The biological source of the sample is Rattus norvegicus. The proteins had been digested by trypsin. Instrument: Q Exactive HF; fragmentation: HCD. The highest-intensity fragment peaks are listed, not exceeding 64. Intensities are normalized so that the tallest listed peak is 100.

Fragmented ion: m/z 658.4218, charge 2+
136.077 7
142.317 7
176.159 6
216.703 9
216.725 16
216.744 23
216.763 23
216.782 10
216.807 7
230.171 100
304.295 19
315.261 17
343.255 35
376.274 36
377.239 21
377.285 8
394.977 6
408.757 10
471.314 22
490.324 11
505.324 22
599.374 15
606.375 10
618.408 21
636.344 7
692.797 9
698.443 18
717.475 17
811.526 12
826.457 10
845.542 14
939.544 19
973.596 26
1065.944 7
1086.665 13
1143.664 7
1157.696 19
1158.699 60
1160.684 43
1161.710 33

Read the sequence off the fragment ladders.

With m/z 658.4218 and charge 2+, the precursor has a neutral mass of 1314.829 Da.

y ions, from the C-terminus, starting at water plus a proton (19.018):
y1 376.274: +357.256 = K(+229.16)
y2 505.324: +129.050 = E
y3 618.408: +113.084 = L/I
y4 717.475: +99.067 = V
y5 845.542: +128.067 = Q
y6 973.596: +128.054 = Q
From the end of the y ladder to the whole peptide (MH+): 342.24 = L/I with the terminal +229.16

b ladder as read from the N-terminus, with a proton (1.007) as the base:
b1 343.255: +342.248 = L/I with the terminal +229.16
b2 471.314: +128.059 = Q
b3 599.374: +128.060 = Q
b4 698.443: +99.069 = V
b5 811.526: +113.083 = L/I
Delta mass, final b ion to full peptide (MH+ minus water): 486.30 = a gap, perhaps E + K(+229.16)

The peptide in the match is [TMT6plex]-LQQVLEK[TMT6plex], at 1314.828 Da by calculation. Caveat: nothing in these steps tells L from I.

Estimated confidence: very high, 99%
Labelled peaks: {"376.274": "y(1)+", "505.324": "y(2)+", "618.408": "y(3)+", "717.475": "y(4)+", "845.542": "y(5)+", "973.596": "y(6)+", "343.255": "b(1)+", "471.314": "b(2)+", "599.374": "b(3)+", "698.443": "b(4)+", "811.526": "b(5)+", "315.261": "a(1)+", "230.171": "cleaved tag"}